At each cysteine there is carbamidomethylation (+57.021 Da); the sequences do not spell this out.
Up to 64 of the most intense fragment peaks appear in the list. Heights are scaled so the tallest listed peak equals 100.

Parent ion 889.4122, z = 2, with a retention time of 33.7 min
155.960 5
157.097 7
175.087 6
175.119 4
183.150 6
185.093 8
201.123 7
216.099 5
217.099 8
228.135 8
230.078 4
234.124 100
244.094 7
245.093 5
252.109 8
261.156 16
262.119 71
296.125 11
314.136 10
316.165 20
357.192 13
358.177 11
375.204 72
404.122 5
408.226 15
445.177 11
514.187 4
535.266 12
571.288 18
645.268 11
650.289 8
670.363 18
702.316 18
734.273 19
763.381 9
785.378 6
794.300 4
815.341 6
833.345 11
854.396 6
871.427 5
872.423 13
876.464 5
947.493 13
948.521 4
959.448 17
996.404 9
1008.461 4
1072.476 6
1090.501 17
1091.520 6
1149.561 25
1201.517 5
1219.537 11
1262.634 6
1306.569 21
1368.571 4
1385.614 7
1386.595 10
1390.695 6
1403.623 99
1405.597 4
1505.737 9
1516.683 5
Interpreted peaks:
  234.124 a2
  1403.623 y12
  375.204 b3
  262.119 b2
  1306.569 y11
  702.316 y12^2+
  571.288 y4
  670.363 y5
  1090.501 y9
  959.448 y8
  261.156 y2
  408.226 y3
  872.423 y7
  357.192 b3-H2O
  296.125 int PSE-H2O
  358.177 b3-NH3
  445.177 int PSEM
  1219.537 y10
  645.268 y11-NH3^2+
  1386.595 y12-NH3
  314.136 int PSE
  185.093 int PS
  1385.614 y12-H2O
  157.097 int PS-CO
  854.396 y7-H2O
  1072.476 y9-H2O
  785.378 y6
  1516.683 y13
  245.093 b2-NH3
  1201.517 y10-H2O
Proposed peptide: NFLPSEMSSDVYFNK, probability 0.99
Modifications: none
Chemical formula: C80H116N18O26S
Calculated mass: 1776.8029 Da
Precursor mass error: +3.9 ppm
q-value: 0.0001
Precursor neutral mass: 1776.810 Da
Looks chimeric with: ICDQISDAILDSCLR (2+), giving y1 175.119, y4 535.266, y6 763.381, y7 876.464, y10 1149.561, y13 1505.737

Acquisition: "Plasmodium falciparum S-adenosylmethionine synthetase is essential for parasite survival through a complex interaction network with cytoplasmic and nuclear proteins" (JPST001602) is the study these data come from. Recorded for this sample: organism: Plasmodium falciparum; strain: NF54; extract: streptavidin pull-down of biotinylated proteins; method: nanoLC-MS/MS Orbitrap Exploris 480 DDA positive mode. Cleavage enzyme: trypsin. Acquired with HCD fragmentation.